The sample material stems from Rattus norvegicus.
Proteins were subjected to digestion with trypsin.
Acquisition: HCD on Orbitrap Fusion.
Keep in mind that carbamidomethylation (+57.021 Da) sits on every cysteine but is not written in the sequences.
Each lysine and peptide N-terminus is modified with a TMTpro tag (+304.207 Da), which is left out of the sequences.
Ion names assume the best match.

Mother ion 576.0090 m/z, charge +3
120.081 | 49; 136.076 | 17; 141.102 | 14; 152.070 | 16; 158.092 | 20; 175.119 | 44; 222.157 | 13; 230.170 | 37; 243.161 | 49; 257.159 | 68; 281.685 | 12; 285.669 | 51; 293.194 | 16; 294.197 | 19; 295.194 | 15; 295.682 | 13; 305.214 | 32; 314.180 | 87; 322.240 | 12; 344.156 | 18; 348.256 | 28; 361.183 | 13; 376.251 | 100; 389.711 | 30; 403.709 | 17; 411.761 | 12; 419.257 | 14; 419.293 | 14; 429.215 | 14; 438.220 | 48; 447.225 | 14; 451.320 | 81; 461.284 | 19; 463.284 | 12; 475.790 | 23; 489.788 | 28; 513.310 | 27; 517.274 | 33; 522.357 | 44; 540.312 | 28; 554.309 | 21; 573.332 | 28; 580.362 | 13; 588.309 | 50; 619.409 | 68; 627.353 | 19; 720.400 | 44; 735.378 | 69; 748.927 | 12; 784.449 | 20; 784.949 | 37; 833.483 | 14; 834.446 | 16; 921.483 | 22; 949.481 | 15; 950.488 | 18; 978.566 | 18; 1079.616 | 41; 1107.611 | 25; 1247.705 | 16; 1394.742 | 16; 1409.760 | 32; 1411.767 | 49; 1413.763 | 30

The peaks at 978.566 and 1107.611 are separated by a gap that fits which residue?
The gap comes to 129.045. The residue that fits is glutamate (E), residue mass 129.043.

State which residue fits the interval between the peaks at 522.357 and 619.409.
That is a gap of 97.052, so it matches proline (P) (residue mass 97.053).

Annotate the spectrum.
[(451.320, "y1"), (522.357, "y2"), (619.409, "y3"), (295.682, "b2++"), (978.566, "b5"), (489.788, "b5++"), (1107.611, "b6"), (554.309, "b6++"), (1247.705, "y8-H2O"), (573.332, "b2-NH3"), (720.400, "b3-NH3"), (833.483, "b4-NH3"), (1079.616, "a6"), (120.081, "imm F"), (305.214, "cleaved tag")]

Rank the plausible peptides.
REFIQEPAK (confidence 0.99)

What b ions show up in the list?
b2, b5 and b6.

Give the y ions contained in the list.
y1, y2 and y3.